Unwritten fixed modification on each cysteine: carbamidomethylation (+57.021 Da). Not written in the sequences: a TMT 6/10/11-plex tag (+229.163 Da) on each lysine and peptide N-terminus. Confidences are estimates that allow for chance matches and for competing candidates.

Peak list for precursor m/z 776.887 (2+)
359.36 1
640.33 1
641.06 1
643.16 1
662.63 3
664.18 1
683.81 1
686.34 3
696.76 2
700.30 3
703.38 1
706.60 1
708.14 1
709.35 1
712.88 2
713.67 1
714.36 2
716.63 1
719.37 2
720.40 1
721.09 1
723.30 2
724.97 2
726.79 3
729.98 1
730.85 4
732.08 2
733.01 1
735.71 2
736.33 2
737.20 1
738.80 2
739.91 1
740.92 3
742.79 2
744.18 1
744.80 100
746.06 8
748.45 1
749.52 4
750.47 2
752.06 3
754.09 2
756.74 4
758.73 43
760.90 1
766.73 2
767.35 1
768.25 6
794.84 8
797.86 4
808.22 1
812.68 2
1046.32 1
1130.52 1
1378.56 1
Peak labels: none
Plausible peptides: unassigned
Neutral mass: 1551.759 Da

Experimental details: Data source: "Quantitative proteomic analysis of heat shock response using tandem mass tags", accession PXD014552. The sample under study is from Saccharomyces cerevisiae. Fragment m/z values are accurate only to about 0.5.